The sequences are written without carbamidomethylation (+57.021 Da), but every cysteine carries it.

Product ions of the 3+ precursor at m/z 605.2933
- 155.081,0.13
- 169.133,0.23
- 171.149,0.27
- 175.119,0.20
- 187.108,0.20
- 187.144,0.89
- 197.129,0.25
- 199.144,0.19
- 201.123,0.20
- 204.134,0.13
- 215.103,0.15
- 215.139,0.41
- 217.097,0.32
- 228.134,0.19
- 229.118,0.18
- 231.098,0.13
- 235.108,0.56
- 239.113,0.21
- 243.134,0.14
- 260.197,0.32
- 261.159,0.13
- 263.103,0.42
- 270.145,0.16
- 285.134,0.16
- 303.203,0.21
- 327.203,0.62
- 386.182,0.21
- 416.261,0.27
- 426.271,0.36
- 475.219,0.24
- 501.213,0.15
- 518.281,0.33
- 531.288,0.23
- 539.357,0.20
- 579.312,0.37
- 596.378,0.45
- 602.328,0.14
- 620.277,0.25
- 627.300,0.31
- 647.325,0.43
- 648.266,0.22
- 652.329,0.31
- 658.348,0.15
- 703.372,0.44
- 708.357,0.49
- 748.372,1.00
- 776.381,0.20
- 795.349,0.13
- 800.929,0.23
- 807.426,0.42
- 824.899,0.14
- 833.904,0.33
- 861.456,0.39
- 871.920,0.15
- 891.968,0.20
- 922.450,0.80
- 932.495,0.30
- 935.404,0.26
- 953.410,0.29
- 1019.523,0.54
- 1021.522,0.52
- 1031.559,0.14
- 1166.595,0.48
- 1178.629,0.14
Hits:
1. FDFTHFSALTEEELK (prob. 0.99)
Modified residues: none | Elemental formula: C84H120N18O27 | Monoisotopic mass: 1812.8570 Da | Error: +0.6 ppm | Matched intensity: 35% | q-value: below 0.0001 | From protein: Alanine--tRNA ligase (alaS, O67323) | Location: 591-605 | Taxon: Aquifex aeolicus
Ion assignments: y(2) 260.197 | y(4) 518.281 | y(5) 647.325 | y(6) 748.372 | y(7) 861.456 | y(8) 932.495 | y(9) 1019.523 | y(10) 1166.595 | y(11)²⁺ 652.329 | y(13)²⁺ 776.381 | y(14)²⁺ 833.904 | b(2) 263.103 | b(6) 795.349 | b(8) 953.410 | y(14)-H2O²⁺ 824.899 | b(8)-H2O 935.404 | a(2) 235.108 | int. FTH 386.182 | int. DFTH 501.213
Probable second peptide in the scan: VVQVIGPVVDVEFEGVK, charge 3, m/z 605.01; its peaks: b(2) 199.144 | y(3) 303.203 | b(3) 327.203 | b(4) 426.271 | b(5) 539.357 | y(5) 579.312 | b(6) 596.378 | y(6) 708.357 | y(7) 807.426 | y(8) 922.450 | y(9) 1021.522

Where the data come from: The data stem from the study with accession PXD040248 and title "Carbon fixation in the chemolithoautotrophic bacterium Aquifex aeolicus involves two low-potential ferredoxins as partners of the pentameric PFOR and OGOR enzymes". The sample derives from Aquifex aeolicus. Conditions of this sample: strain: VF5; material: cells; medium: SME mineral medium with thiosulfate under H2/CO2; time: late exponential phase; extract: total protein extract (5% SDS), S-Trap digestion. The enzyme used for digestion was trypsin. The instrument was Q Exactive, and the fragmentation method was HCD.